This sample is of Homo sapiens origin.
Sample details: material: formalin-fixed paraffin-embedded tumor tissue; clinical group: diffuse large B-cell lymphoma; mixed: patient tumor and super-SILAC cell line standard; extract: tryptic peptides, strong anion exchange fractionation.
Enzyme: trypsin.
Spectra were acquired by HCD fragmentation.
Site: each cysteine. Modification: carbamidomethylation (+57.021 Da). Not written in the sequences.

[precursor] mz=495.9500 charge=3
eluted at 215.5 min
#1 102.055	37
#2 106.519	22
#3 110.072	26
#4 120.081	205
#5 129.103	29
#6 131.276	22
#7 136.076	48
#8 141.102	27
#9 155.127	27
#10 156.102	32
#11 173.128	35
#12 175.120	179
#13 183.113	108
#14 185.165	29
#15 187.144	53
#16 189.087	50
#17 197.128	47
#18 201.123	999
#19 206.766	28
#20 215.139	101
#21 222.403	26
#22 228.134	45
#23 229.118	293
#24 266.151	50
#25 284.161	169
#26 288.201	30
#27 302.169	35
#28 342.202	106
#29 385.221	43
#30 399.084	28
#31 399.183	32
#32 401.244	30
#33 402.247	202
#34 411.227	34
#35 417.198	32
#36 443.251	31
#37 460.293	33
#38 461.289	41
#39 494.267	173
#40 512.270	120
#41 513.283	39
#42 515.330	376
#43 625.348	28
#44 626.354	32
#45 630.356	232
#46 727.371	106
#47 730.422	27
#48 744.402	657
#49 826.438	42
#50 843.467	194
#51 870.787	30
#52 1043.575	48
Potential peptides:
1. DIITSIVNDLNIR: very high, 99%
Formula: C64H112N18O22
Error: +5.6 ppm
Cleavages seen: 10 of 12
Source protein: Collagen alpha-5(VI) chain (COL6A5, A8TX70)
Measured neutral mass: 1484.828 Da
Peak assignments:
y1: 175.120
int(IT-CO): 187.144
int(TS): 189.087
int(IT-H2O): 197.128
a2: 201.123
int(IT): 215.139
int(LN): 228.134
b2: 229.118
int(ITS-H2O): 284.161
y2: 288.201
int(ITS): 302.169
b3: 342.202
y3-NH3: 385.221
y3: 402.247
b4: 443.251
b5-H2O: 512.270
y9-H2O^2: 513.283
y4: 515.330
b6-H2O: 625.348
y5: 630.356
y6-NH3: 727.371
y6: 744.402
y7-NH3: 826.438
y7: 843.467
y9: 1043.575